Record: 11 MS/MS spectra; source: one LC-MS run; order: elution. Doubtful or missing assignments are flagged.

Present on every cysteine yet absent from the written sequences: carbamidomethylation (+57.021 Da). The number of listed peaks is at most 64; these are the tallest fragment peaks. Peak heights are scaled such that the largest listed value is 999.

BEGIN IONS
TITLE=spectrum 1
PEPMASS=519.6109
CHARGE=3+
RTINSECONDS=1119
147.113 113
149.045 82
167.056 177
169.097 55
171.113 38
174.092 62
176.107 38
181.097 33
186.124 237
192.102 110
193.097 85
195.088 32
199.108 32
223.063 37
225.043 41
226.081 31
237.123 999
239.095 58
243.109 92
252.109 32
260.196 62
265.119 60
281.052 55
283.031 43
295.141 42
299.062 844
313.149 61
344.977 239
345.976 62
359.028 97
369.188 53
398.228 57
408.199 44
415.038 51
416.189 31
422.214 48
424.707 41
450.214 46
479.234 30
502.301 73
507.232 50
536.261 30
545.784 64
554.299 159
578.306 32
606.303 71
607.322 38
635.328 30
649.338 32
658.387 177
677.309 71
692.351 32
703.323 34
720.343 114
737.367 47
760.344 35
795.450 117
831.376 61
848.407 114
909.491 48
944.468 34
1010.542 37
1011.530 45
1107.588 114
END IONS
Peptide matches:
1) TYGKPTNHGVNQLK [secure]
Mods: none
Molecular formula: C68H109N21O21
Cleavages seen: 9 of 13
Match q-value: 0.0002
Measured neutral mass: 1555.811 Da
Residues the ladder does not order: T1-Y2, G3-K4, G9-V10, N11-Q12
Annotation: y1 147.113; a2 237.123; y2 260.196; b2 265.119; int. PTN-H2O 295.141; int. PTN 313.149; y7 2+ 398.228; int. NHGV 408.199; y4 502.301; int. PTNHG 507.232; y10-NH3 2+ 545.784; y10 2+ 554.299; int. PTNHGV 606.303; y6 658.387; y7 795.450; y8 909.491; y9 1010.542; y10 1107.588

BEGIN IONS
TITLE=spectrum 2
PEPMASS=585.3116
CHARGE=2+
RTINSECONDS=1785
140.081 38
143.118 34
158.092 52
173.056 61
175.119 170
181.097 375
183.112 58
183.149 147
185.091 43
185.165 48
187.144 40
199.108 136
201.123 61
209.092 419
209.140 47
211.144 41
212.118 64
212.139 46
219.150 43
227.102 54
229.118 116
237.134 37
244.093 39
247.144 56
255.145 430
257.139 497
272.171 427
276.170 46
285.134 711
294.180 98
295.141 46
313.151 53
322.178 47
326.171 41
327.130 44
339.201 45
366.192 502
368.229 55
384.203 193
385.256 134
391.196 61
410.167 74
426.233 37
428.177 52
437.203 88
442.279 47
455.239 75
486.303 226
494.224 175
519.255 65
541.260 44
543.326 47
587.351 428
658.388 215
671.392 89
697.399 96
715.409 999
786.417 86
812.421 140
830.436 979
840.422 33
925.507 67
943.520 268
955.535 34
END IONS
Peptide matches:
1) EPIDGATTLPR [secure]
Mods: none
Molecular formula: C50H84N14O18
Cleavages seen: 9 of 10
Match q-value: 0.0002
Measured neutral mass: 1168.609 Da
Residues the ladder does not order: E1-P2
Annotation: y1-NH3 158.092; int. DG 173.056; y1 175.119; int. PI-CO 183.149; a2 199.108; int. ID-CO 201.123; b2-H2O 209.092; int. PI 211.144; b2 227.102; int. ID 229.118; int. DGA 244.093; y2-NH3 255.145; y2 272.171; y5 2+ 294.180; b3-H2O 322.178; int. PID 326.171; y3-NH3 368.229; y3 385.256; b4-H2O 437.203; y4 486.303; b5-H2O 494.224; y5 587.351; y6 658.388; y7-H2O 697.399; y7 715.409; y8-H2O 812.421; y8 830.436; y9-H2O 925.507; y9 943.520

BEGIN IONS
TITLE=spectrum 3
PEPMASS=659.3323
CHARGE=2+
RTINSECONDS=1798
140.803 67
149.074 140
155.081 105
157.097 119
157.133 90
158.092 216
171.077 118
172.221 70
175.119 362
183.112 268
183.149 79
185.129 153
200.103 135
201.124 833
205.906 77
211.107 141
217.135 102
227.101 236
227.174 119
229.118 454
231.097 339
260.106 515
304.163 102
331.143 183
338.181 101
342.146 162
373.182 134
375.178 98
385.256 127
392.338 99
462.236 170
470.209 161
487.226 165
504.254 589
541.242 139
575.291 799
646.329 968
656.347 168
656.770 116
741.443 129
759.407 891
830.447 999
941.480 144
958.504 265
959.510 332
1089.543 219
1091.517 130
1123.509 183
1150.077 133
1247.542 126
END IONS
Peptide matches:
1) EVMQALAAGGTGGR [secure]
Mods: none
Molecular formula: C53H92N18O19S
Cleavages seen: 8 of 13
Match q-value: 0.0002
Measured neutral mass: 1316.650 Da
Residues the ladder does not order: E1-V2, G9-G13
Annotation: int. AL-CO 157.133; y1-NH3 158.092; y1 175.119; int. AL 185.129; int. QA 200.103; a2 201.124; b2-H2O 211.107; b2 229.118; int. MQ 260.106; int. MQA 331.143; b3-H2O 342.146; y4-NH3 373.182; b4-H2O 470.209; y6-NH3 487.226; y6 504.254; b5-H2O 541.242; y7 575.291; y8 646.329; y9 759.407; y10 830.447; y11-NH3 941.480; y11 958.504; y12 1089.543

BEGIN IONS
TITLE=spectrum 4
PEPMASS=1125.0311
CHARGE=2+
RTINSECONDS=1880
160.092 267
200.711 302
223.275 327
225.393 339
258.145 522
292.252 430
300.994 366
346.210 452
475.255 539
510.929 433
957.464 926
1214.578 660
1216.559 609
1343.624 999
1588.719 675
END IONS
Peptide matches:
1) GLATLDRDDQEEITSEEAQK selected as M+1 [probable]
Mods: none
Molecular formula: C91H150N26O40
Cleavages seen: 5 of 19
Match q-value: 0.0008
Measured neutral mass: 2248.048 Da (M+1 peak)
Residues the ladder does not order: G1-D9, Q10-E11, I13-E16, A18-K20
Annotation: y2-NH3 258.145; y3 346.210; y4 475.255; b9 957.464; b11 1214.578; b12 1343.624

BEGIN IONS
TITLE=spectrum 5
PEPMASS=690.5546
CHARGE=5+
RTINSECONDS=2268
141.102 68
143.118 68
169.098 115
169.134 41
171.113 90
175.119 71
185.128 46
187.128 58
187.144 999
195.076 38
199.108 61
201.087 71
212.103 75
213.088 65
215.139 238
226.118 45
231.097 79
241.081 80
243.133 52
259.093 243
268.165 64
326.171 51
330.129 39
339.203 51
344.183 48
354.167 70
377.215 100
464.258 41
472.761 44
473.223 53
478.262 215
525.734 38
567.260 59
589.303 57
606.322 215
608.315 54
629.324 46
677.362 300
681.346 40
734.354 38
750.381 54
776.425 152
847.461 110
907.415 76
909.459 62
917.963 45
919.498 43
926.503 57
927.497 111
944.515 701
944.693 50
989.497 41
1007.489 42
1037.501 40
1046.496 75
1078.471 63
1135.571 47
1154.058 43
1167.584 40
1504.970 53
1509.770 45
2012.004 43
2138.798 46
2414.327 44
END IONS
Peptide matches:
1) TIEEIAEEEVKKPEEPKDPN(deam)PTPAVAQTTTR [uncertain]
2) TIEEIAEEEVKKPEEPKDPNPTPAVAQTTTR selected as M+1 [uncertain]
Deamidation and a 13C precursor both add about 1 Da.
Measured neutral mass: 3447.737 Da
Annotation, taking the likeliest candidate: int. PA-CO 141.102; int. AV-CO 143.118; int. PA 169.098; int. AV 171.113; y1 175.119; int. IA 185.128; a2 187.144; int. PT 199.108; int. AE 201.087; int. DP 213.088; b2 215.139; int. EE-CO 231.097; int. EE-H2O 241.081; int. IE 243.133; int. EE 259.093; int. PAV 268.165; b3-H2O 326.171; int. AEE 330.129; int. PAVA 339.203; b3 344.183; y3 377.215; y9 2+ 472.761; b4 473.223; y4 478.262; y5 606.322; y12 2+ 629.324; y6 677.362; y7 776.425; y8 847.461; b16-NH3 2+ 917.963; y9-H2O 926.503; y9-NH3 927.497; y9 944.515; b20 2+ 1154.058

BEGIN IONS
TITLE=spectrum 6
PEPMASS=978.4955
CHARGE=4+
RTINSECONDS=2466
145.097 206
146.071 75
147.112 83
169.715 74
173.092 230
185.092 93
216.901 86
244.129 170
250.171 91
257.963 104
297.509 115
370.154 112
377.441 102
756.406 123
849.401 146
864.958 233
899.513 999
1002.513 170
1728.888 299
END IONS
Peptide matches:
1) TAATTALNSAHPDSTTTELAGAVPLEEKKEEAGDATLAK selected as M+1 [uncertain]
Measured neutral mass: 3909.953 Da (M+1 peak)
Annotation: a2 145.097; y1 147.112; b2 173.092; b3 244.129; y16 2+ 864.958; y16 1728.888

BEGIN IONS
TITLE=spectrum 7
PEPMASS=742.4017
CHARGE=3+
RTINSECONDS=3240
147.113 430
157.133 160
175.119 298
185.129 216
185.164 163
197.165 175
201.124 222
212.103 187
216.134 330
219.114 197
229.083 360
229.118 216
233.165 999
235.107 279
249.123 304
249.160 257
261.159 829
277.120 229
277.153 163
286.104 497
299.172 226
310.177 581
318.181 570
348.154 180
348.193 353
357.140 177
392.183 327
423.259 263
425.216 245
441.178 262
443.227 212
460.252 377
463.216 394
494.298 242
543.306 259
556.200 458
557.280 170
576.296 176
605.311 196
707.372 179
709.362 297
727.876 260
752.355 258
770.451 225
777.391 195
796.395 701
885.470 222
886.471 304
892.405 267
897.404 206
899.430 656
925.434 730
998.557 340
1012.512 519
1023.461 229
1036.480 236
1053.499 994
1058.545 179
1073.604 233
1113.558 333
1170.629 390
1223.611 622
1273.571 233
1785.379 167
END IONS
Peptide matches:
1) KLTSKPNNDDLLDIYALYK selected as M+1 [probable]
Mods: none
Molecular formula: C101H162N24O32
Cleavages seen: 8 of 18
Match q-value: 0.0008
Measured neutral mass: 2224.183 Da (M+1 peak)
Residues the ladder does not order: K1-D10, I14-Y15
Annotation: y1 147.113; y2 310.177; y3 423.259; y4 494.298; b10 2+ 557.280; b11-NH3 2+ 605.311; b13 2+ 727.876; y6 770.451; y7 885.470; y7 M+1 886.471; y8 998.557; b10 1113.558

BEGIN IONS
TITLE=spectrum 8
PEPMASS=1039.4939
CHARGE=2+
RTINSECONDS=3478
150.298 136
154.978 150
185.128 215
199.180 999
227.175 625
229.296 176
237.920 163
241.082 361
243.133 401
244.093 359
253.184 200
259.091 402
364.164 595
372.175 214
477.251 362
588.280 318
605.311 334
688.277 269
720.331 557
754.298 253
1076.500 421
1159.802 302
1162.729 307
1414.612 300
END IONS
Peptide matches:
1) IIEEEGLTDGDALDQLGCK selected as M+2 [probable]
Mods: only the fixed ones
Molecular formula: C86H142N22O35S
Cleavages seen: 6 of 18
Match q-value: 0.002
Measured neutral mass: 2076.973 Da (M+2 peak)
Residues the ladder does not order: E3-D9, G10-L13, G17-K19
Annotation: int. AL 185.128; a2 199.180; b2 227.175; int. EE-H2O 241.082; int. IE 243.133; int. DQ 244.093; int. EE 259.091; y3 364.164; int. IEE 372.175; y4 477.251; y5-NH3 588.280; y5 605.311; y6 720.331; y10 1076.500

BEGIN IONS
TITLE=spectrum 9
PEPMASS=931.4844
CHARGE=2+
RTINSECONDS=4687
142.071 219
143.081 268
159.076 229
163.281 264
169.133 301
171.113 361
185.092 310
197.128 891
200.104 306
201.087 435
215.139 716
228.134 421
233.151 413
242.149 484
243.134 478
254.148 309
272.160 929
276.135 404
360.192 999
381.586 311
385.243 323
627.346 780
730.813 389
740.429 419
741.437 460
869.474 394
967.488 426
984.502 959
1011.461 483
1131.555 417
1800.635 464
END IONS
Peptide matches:
1) AAVQKELEDFQAEIGTL [secure]
Mods: none
Molecular formula: C82H132N20O29
Cleavages seen: 8 of 16
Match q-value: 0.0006
Measured neutral mass: 1860.954 Da
Residues the ladder does not order: Q4-E6, Q11-G15, T16-L17
Annotation: b2 143.081; int. GT 159.076; int. AV 171.113; int. QA 200.104; int. AE 201.087; y2-H2O 215.139; int. VQ 228.134; y2 233.151; b3 242.149; int. EL 243.134; y3-H2O 272.160; int. FQ 276.135; y4-H2O 385.243; b6 627.346; b7 740.429; b8 869.474; b9-NH3 967.488; b9 984.502; b10 1131.555

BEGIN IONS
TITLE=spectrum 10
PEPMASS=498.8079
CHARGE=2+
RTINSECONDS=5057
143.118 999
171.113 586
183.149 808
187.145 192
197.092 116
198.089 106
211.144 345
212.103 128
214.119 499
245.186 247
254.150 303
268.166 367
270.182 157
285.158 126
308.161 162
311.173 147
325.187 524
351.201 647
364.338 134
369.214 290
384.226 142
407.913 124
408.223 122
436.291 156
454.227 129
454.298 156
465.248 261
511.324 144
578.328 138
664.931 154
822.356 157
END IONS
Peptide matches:
1) GIVNPIGTIL [favoured]
Measured neutral mass: 995.601 Da
Annotation: a2 143.118; b2 171.113; y2 245.186; int. PIG 268.166; b3 270.182; int. VNP 311.173; int. NPI 325.187; int. PIGT 369.214; b4 384.226

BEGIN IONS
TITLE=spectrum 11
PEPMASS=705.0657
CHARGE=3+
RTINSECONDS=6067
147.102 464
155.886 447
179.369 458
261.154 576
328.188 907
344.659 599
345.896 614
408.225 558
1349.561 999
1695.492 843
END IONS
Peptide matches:
1) VIDIMPPGQETLALLINFK selected as M+1 [uncertain]
Measured neutral mass: 2112.175 Da (M+1 peak)
Annotation: y4 2+ 261.154; b3 328.188; y3 408.225

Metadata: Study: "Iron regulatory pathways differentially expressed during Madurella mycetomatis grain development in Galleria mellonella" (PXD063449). Sample origin: Madurella mycetomatis. Conditions of this sample: strain: MM55; material: mycelia; treatment: iron limitation; time: 7 days; medium: iron-deplete yeast nitrogen base with glucose and glutamine, pH 6.5; extract: SDS lysate, FASP tryptic digest. Proteolysis was carried out with trypsin. MS instrument: Q Exactive | fragmentation: HCD.